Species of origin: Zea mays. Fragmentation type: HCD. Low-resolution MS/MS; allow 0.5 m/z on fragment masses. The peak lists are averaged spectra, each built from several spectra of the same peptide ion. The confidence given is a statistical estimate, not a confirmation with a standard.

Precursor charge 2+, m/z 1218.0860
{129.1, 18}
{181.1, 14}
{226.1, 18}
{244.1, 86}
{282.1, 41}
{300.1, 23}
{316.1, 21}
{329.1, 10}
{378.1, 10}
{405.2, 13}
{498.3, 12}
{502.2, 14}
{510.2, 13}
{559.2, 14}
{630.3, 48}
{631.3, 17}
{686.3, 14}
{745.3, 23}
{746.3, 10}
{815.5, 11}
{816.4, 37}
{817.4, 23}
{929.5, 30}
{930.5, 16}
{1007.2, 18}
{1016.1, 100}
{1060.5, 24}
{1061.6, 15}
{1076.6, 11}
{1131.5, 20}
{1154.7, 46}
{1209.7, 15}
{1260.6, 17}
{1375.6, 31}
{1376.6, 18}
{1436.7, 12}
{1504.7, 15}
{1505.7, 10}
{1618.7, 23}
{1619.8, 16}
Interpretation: LAGYPTTLNEDEAMLADGSLEPK
Probability correct: 0.99
Modifications: none; Share of listed intensity explained: 67%; Cleavages seen: 12 of 22
Peak annotations:
y19 2+	1016.1
y2	244.1
y6	630.3
y8	816.4
y13	1375.6
y9	929.5
y10 or b10	1060.5
y15	1618.7
b8	817.4
y7	745.3
y11	1131.5
y2-H2O	226.1
y1-H2O	129.1
y13 M+1	1376.6
y12	1260.6
y6 M+1	631.3
y9 M+1	930.5
y14	1504.7
b5	502.2
b7-H2O	686.3
b4	405.2
y7 M+1	746.3
y14 M+1	1505.7